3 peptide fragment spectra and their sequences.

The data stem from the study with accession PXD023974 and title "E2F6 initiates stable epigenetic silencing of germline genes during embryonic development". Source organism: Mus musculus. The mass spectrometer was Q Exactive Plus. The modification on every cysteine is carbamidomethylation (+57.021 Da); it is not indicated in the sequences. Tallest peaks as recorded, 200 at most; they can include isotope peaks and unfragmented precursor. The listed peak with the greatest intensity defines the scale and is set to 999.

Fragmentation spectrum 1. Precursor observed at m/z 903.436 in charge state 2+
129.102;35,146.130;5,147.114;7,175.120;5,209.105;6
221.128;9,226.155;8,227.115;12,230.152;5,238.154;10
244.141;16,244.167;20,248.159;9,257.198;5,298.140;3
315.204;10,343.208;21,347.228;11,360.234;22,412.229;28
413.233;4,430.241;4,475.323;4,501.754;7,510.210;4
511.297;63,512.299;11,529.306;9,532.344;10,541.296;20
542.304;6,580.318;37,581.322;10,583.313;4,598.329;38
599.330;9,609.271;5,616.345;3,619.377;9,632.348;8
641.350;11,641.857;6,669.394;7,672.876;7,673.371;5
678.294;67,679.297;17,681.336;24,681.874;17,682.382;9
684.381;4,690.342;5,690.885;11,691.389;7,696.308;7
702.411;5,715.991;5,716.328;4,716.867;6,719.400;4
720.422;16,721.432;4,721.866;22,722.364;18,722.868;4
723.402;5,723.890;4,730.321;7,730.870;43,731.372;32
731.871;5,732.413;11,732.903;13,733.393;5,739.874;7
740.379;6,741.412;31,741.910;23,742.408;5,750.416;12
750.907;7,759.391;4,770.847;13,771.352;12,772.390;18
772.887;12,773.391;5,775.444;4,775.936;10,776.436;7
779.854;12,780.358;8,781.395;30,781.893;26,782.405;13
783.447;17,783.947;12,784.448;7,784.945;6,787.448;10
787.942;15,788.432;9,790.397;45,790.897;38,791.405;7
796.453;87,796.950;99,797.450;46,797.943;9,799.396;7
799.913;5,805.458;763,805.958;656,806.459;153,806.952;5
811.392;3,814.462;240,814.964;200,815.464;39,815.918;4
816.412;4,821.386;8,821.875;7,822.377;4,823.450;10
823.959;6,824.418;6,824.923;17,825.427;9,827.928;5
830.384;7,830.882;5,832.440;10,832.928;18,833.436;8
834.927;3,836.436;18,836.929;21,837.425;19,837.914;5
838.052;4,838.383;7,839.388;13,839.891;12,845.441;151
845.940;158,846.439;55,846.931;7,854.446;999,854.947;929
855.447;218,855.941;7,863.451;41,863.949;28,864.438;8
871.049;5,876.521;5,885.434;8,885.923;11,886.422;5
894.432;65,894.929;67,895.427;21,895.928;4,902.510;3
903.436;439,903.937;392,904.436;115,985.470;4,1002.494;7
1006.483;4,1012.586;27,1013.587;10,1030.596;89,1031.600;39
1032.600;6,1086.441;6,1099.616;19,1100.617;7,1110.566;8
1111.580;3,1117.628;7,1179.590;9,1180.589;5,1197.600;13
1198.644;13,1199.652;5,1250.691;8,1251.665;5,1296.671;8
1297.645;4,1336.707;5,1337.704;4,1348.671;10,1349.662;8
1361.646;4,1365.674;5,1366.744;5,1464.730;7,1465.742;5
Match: SRVS(ph)VS(ph)PGRTSGKVTK, probability 98%
Chemical formula: C68H126N24O29P2
Theoretical neutral mass: 1804.8598 Da
From protein: Serine/arginine repetitive matrix protein 1 (Srrm1, Q52KI8)
Position in protein: 424-439
Order not shown by the fragments: S1-R2, P7-G8
Matched peaks: parent-H3PO4++ 854.45, parent-H3PO4++ isotope 854.95, parent++ 903.44, parent++ isotope 903.94, parent-H3PO4++ 2nd isotope 855.45, parent++ 2nd isotope 904.44, y10 1030.60, b6-H3PO4 678.29, parent-H2O++ isotope 894.93, parent-H2O++ 894.43, b5-H3PO4 511.30, b14-H3PO4++ 730.87, y10 isotope 1031.60, y1-H2O 129.10, b14-H3PO4++ isotope 731.37, b15-H3PO4++ 781.40, b4-H3PO4 412.23, y10-H2O 1012.59, b15-H3PO4++ isotope 781.89, b13-H3PO4++ 681.34, parent-H2O++ 2nd isotope 895.43, b3 343.21, y11-H3PO4 1099.62, b6-H3PO4 isotope 679.30, b2 244.14, y7 720.42, b14-H2O++ 770.85, b15-H3PO4++ 2nd isotope 782.41, y11 1197.60, b14-H2O++ isotope 771.35, b14++ 779.85, b2-NH3 227.12, y3 347.23, b5-H3PO4 isotope 512.30, y10-H2O isotope 1013.59, y5 532.34, y6 619.38, y11-H2O 1179.59, y2 248.16, y12 1296.67, b14++ isotope 780.36, y11-H3PO4 isotope 1100.62, b13++ 730.32, b15-NH3++ 821.88, y1 147.11, parent-H3PO4++ 3rd isotope 855.94, b15++ 830.38, y10 2nd isotope 1032.60, b9 1086.44, b14-H3PO4++ 2nd isotope 731.87, y7-H2O 702.41, y8 876.52, b15++ isotope 830.88, b5 609.27, y13-H3PO4 1365.67, y11-H2O isotope 1180.59, y2-H2O 230.15, b4 510.21, parent-H2O++ 3rd isotope 895.93, y4 475.32, b4-H3PO4 isotope 413.23, y7 isotope 721.43, b15-NH3++ isotope 822.38

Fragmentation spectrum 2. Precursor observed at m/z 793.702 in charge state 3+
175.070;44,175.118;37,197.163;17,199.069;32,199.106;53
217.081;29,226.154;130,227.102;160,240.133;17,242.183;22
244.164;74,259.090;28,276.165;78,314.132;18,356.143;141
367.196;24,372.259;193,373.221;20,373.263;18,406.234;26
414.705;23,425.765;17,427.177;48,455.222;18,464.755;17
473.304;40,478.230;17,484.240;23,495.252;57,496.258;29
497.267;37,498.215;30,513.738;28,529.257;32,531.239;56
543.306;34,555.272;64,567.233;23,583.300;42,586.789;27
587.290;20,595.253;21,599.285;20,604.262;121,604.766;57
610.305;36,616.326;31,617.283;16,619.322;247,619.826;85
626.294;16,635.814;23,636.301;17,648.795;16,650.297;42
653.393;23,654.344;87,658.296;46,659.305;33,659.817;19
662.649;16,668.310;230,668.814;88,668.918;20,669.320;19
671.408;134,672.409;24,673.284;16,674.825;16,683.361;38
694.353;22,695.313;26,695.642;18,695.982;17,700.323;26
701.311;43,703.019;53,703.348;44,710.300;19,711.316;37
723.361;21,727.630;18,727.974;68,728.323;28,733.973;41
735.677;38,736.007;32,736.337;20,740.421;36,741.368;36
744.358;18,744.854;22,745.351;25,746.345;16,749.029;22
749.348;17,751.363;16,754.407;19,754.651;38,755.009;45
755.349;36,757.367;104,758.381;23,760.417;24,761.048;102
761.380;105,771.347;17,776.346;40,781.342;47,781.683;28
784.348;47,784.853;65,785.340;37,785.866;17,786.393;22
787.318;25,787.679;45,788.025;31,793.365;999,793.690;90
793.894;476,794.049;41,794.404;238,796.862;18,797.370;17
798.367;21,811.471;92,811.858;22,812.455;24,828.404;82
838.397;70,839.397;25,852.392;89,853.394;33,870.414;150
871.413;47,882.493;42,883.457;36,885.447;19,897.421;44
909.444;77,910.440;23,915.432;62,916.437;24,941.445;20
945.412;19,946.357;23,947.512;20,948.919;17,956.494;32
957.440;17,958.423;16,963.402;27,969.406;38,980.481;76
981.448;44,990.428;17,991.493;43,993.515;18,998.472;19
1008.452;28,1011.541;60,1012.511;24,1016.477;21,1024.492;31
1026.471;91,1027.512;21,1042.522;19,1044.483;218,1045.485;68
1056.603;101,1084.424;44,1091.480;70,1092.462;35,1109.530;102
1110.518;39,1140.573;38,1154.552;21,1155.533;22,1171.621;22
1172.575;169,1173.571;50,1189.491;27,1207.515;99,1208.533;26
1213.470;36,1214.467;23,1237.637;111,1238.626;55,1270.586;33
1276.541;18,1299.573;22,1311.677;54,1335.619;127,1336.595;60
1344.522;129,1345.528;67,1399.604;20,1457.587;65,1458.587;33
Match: SSPKEEVASEPEEAAS(ph)PTTPKK, probability 98%
Chemical formula: C97H160N25O42P
Theoretical neutral mass: 2378.0890 Da
From protein: Nucleolar protein 56 (Nop56, Q9D6Z1)
Position in protein: 528-549
Order not shown by the fragments: P3-K4, P11-E12, P17-T18, P20-K22
Matched peaks: y12-H3PO4++ 619.32, y12++ 668.31, b10 1044.48, y3 372.26, internal-EP 227.10, internal-EPE 356.14, y6 671.41, internal-PK 226.15, y12 1335.62, y12-H3PO4 1237.64, parent-H3PO4+++ isotope 761.38, b7 757.37, parent-H3PO4+++ 761.05, y10 1109.53, y8-H3PO4 811.47, b10-H2O 1026.47, parent+++ 793.69, y16-H2O++ 852.39, y12++ isotope 668.81, internal-PKEEVA 654.34, y12-H3PO4++ isotope 619.83, b8 828.40, y8 909.44, y9 980.48, y7 838.40, b10 isotope 1045.49, y10++ 555.27, b9 915.43, y10-H3PO4 1011.54, y12-H3PO4 isotope 1238.63, internal-PT 199.11, internal-PEEA 427.18, b6 658.30, parent-H2O+++ 787.68, b9-H2O 897.42, b2 175.07, y18-H2O++ 981.45, y9-H3PO4 882.49, internal-PKEEV 583.30, y4 473.30, y14++ 776.35, y10 isotope 1110.52, y20+++ 735.68, y11-H3PO4 1140.57, y7-H3PO4 740.42, b6 isotope 659.31, b12 1270.59, internal-SE-H2O 199.07, b5 529.26, y20+++ isotope 736.01, parent-NH3+++ 788.03, internal-PEEAA 498.22, internal-SE 217.08, b10-H2O++ 513.74, internal-EE 259.09, y8-H3PO4++ 406.23, b13++ 700.32, y7 isotope 839.40, y6 isotope 672.41, b9 isotope 916.44, y6-H2O 653.39, b8++ 414.71, internal-PKEE 484.24, y8 isotope 910.44, b7 isotope 758.38, y15++ 811.86, a10 1016.48, y18-H3PO4++ 941.45, y20+++ 2nd isotope 736.34, b13 1399.60, y12++ 2nd isotope 669.32, y3 isotope 373.26, y8++ 455.22, internal-SEP 314.13, b15++ 771.35, y18++ 990.43

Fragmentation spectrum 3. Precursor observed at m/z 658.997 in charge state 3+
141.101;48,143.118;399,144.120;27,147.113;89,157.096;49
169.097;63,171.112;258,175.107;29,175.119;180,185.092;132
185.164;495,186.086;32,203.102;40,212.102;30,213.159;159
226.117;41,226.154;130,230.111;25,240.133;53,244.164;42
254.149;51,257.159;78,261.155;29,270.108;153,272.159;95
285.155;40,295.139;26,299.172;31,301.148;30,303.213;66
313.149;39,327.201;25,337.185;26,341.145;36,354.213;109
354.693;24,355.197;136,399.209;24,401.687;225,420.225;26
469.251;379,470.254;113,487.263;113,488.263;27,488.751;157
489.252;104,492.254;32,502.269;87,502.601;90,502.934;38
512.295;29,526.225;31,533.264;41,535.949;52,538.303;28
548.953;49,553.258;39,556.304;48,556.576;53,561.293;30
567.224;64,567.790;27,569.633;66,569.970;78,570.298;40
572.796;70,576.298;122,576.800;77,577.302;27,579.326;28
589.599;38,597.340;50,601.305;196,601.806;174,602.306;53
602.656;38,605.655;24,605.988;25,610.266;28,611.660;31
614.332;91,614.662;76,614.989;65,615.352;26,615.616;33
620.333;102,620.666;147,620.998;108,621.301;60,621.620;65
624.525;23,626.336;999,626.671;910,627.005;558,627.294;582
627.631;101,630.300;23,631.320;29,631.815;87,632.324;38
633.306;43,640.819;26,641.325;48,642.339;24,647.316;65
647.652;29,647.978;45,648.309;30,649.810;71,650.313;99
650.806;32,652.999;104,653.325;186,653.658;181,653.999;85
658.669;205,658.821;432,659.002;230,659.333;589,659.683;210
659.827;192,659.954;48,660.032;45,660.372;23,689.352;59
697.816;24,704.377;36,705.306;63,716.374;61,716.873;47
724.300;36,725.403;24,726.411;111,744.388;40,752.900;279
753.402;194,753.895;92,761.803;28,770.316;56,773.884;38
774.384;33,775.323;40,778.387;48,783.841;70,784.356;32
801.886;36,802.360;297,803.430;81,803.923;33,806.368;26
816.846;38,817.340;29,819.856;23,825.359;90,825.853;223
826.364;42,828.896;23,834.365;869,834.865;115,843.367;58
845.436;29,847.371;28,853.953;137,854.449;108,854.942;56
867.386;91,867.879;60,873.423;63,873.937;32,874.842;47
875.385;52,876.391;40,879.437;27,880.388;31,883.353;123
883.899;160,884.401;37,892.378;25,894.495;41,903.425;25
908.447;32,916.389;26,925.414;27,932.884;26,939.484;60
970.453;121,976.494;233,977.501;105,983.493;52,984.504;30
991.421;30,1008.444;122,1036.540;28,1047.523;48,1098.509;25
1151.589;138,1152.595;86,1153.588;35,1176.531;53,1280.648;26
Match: AVTTPKQPAGSNQKPQS(ph)R, probability 98%
Chemical formula: C79H136N27O30P
Theoretical neutral mass: 1973.9684 Da
From protein: Nucleolar and coiled-body phosphoprotein 1 (Nolc1, E9Q5C9)
Position in protein: 408-425
Order not shown by the fragments: A1-V2, P5-Q7, P8-A9, G10-Q13, P15-S17
Matched peaks: parent-H3PO4+++ 626.34, parent-H3PO4+++ isotope 626.67, parent-H3PO4+++ 2nd isotope 627.01, a2 143.12, y4-H3PO4 469.25, y14-H3PO4++ 752.90, b2 171.11, parent+++ 659.00, y14-H3PO4++ isotope 753.40, parent-NH3+++ 653.33, parent-NH3+++ isotope 653.66, y1 175.12, y11-H3PO4 1151.59, y16-H3PO4++ 853.95, b4-H2O 355.20, y11-H3PO4++ 576.30, y4-H3PO4 isotope 470.25, b7 726.41, internal-PKQ 354.21, y16-H3PO4++ isotope 854.45, parent-H2O+++ 653.00, b3 272.16, y14-H3PO4++ 2nd isotope 753.90, y11-H3PO4 isotope 1152.60, parent-NH3+++ 2nd isotope 654.00, y15-H3PO4++ 803.43, y11-H3PO4++ isotope 576.80, y4 567.22, y16-H3PO4++ 2nd isotope 854.94, y9-H3PO4 983.49, b3-H2O 254.15, y5-H3PO4 597.34, a3 244.16, internal-PAG 226.12, b9 894.50, b15-H2O++ 744.39, internal-PAGS 313.15, y13-H3PO4++ 704.38, y14++ 801.89, y11-H3PO4 2nd isotope 1153.59, y15-H3PO4++ isotope 803.92, y9-H3PO4++ 492.25, y5-H3PO4++ 299.17, y9-H3PO4 isotope 984.50, internal-PKQPAG 579.33, a2 isotope 144.12, b12-H2O++ 567.79, y11-H3PO4++ 2nd isotope 577.30, y7-H3PO4++ 420.23, b13 1280.65, internal-TPK 327.20, y6-H3PO4 725.40